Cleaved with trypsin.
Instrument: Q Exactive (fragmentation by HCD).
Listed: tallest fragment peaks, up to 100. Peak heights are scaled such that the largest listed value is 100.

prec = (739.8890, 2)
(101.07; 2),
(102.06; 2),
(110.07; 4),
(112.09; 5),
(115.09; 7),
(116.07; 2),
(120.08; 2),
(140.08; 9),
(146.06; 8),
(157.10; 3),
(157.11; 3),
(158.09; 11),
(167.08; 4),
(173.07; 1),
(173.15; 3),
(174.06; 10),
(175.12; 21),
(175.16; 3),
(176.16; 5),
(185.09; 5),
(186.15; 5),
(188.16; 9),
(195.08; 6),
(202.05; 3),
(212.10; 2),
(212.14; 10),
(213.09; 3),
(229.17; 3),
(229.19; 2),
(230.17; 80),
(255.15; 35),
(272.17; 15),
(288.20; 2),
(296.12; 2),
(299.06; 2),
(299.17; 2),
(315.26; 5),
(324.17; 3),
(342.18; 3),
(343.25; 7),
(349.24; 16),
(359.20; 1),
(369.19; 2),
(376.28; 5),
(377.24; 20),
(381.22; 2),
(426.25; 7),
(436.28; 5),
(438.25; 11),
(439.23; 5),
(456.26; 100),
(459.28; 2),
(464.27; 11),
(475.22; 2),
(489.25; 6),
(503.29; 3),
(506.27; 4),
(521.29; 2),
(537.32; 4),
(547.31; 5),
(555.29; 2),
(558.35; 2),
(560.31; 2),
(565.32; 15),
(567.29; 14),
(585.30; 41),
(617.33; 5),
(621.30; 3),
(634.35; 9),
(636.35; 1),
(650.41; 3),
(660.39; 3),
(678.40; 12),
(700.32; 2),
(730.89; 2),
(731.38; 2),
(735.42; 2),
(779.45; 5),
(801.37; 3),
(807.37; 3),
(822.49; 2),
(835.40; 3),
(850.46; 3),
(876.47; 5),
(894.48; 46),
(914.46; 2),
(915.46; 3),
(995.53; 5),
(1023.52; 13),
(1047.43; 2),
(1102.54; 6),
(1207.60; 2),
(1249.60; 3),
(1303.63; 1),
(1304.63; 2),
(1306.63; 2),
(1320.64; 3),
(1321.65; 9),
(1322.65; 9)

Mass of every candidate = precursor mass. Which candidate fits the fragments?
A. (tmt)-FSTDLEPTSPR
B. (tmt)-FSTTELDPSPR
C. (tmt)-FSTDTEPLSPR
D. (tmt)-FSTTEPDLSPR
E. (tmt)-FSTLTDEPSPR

Pick E, (tmt)-FSTLTDEPSPR.

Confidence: firm
Annotated peaks: y4+ at 456.26 | cleaved tag at 230.17 | b6+ at 894.48 | y5+ at 585.30 | y2-NH3+ at 255.15 | y1+ at 175.12 | b1+ at 377.24 | a1+ at 349.24 | b3+ at 565.32 | y2+ at 272.17 | y5-H2O+ at 567.29 | b7+ at 1023.52 | b4+ at 678.40 | b2+ at 464.27 | y4-H2O+ at 438.25 | y1-NH3+ at 158.09 | y10+ at 1102.54 | immonium R-NH3 at 112.09 | y4-NH3+ at 439.23 | b5+ at 779.45 | a2+ at 436.28 | b6-H2O+ at 876.47 | internal PS at 185.09 | a7+ at 995.53 | b3-H2O+ at 547.31 | internal PS-H2O at 167.08 | a3+ at 537.32 | b4-H2O+ at 660.39 | y3-NH3+ at 342.18 | internal PS-CO at 157.10 | a4+ at 650.41 | y1-H2O+ at 157.11 | y7+ at 801.37 | b9+ at 1207.60 | y6+ at 700.32 | precursor-H2O++ iso1 at 731.38 | immonium F at 120.08 | y8+ at 914.46 | precursor-H2O++ at 730.89 | immonium E at 102.06 | y3+ at 359.20